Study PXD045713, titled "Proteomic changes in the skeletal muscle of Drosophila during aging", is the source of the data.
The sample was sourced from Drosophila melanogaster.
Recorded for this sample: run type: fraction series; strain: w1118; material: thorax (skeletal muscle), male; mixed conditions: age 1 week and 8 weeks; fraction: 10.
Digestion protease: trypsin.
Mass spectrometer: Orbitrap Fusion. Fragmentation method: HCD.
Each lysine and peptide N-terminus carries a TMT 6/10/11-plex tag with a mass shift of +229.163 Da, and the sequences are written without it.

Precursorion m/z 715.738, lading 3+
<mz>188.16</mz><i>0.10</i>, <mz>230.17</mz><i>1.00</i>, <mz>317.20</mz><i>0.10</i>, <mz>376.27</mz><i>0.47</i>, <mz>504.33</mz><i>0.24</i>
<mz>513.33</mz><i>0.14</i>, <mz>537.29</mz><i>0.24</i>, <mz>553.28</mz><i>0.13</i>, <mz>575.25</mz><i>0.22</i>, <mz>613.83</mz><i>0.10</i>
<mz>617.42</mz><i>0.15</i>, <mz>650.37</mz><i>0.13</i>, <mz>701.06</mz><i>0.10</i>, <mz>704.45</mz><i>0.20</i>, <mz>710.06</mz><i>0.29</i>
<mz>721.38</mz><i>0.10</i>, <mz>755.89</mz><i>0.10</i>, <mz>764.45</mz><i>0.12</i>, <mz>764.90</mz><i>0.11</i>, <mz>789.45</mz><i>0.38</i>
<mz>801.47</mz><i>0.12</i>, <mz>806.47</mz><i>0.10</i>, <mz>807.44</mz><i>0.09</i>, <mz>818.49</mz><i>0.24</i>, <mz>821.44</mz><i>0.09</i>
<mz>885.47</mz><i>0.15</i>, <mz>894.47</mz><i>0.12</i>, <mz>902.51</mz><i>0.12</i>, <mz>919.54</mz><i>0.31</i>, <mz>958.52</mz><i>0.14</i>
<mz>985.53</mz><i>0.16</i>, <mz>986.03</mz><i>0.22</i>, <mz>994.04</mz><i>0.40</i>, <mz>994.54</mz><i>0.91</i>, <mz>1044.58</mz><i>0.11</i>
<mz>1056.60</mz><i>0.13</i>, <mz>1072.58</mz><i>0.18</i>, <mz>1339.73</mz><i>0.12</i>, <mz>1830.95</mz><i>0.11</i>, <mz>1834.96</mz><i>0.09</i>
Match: SGYLRPWHTNSLQK
Probability correct: 99%
Modified residues: only the fixed ones; Elemental formula: C92[13C]8H155N25[15N]2O25; Monoisotopic mass: 2144.1897 Da; Backbone bonds with an ion: 11 of 13; Protein's organism: Drosophila melanogaster; Observed mass: 2144.192 Da; Stretches of unproven order: G2-Y3, P6-W7
Ion assignments:
cleaved tag	230.17
y1	376.27
b5-NH3	789.45
y6	919.54
p-NH3(3+)	710.06
y2	504.33
b3	537.29
y5	818.49
y4	704.45
b7-NH3	1072.58
b13(2+)	885.47
y3	617.42
b4	650.37
y7	1056.60
y5-NH3	801.47
y9	1339.73
y6-NH3	902.51
b11(2+)	764.90
b8(2+)	613.83
b5	806.47
b10(2+)	721.38
b1	317.20
b11-H2O(2+)	755.89
b12(2+)	821.44